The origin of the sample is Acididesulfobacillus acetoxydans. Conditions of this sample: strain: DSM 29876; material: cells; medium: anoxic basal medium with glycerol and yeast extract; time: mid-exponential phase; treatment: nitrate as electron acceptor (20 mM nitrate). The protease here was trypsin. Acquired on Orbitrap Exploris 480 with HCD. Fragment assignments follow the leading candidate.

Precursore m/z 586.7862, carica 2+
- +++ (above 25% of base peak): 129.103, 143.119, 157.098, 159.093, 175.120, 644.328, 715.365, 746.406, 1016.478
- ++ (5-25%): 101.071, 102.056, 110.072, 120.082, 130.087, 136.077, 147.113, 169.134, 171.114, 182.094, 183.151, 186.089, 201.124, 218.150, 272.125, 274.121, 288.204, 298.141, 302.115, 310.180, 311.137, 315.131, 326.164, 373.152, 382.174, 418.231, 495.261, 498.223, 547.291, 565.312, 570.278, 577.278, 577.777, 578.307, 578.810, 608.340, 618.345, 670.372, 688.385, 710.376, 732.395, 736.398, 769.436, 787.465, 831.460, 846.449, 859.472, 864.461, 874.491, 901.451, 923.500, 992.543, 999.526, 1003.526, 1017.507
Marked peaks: 147.113 y_1+; 218.150 y_2+; 418.231 y_4+; 644.328 y_6+; 715.365 y_7+; 901.451 y_8+; 1016.478 y_9+; 157.098 b_2+; 272.125 b_3+; 130.087 y_1-NH3+; 201.124 y_2-NH3+; 129.103 a_2+; 577.777 p-H2O++; 274.121 internal DW-CO; 298.141 internal APE; 302.115 internal DW; 373.152 internal DWA; 498.223 internal PEAEA; 102.056 Imm-E; 159.093 Imm-W
Call: GVDWAPEAEAK (prob. 99%)
Mods: none
Theoretical neutral mass: 1171.5510 Da
Precursor error: +5.9 ppm
Matched intensity: 48%
Taxon: Acididesulfobacillus acetoxydans
Peptide ends: one end was not made by the enzyme
Stretches of unproven order: G1-V2, P6-E7, A8-E9